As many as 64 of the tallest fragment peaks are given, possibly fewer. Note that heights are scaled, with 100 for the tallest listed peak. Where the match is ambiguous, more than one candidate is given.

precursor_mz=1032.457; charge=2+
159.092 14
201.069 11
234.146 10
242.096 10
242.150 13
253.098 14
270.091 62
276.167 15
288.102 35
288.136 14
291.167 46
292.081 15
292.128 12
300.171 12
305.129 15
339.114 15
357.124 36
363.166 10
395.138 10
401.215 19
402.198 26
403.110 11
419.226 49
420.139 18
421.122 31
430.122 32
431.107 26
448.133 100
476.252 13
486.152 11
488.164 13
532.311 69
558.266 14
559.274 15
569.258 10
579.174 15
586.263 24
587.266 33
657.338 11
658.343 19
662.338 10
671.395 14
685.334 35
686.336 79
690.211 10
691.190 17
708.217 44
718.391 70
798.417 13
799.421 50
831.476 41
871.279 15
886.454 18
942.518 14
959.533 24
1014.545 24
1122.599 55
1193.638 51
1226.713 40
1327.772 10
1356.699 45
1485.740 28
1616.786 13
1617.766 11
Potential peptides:
  [Delta:H(2)C(2)]-M[Oxidation]NC[Carbamidomethyl]MEYAYQLWLQGSK (prob. 0.60)
  other (prob. 0.40)
Measured neutral mass: 2062.899 Da
Fragment ions: W immonium 159.092 | y2 234.146 | QL internal 242.150 | b2-H2O 270.091 | b2 288.102 | y3 291.167 | C[Carbamidomethyl]M internal 292.081 | YQ internal 292.128 | LW internal 300.171 | AYQ internal 363.166 | y4-H2O 401.215 | y4-NH3 402.198 | C[Carbamidomethyl]ME-H2O internal 403.110 | y4 419.226 | a3 420.139 | C[Carbamidomethyl]ME internal 421.122 | b3-H2O 430.122 | b3-NH3 431.107 | b3 448.133 | AYQL internal 476.252 | y5 532.311 | b4 579.174 | b5-H2O 690.211 | b5-NH3 691.190 | b5 708.217 | y6 718.391 | y7 831.476 | b6 871.279 | y8 959.533 | y9 1122.599 | y10 1193.638 | y11 1356.699 | y12 1485.740 | y13 1616.786

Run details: Species sampled: Bombyx mori. Recorded for this sample: material: whole animal; time: pupa, day 3 post-pupation; stage: pupa. Proteins were cut into peptides with trypsin. Acquired on Orbitrap Exploris 480 with HCD.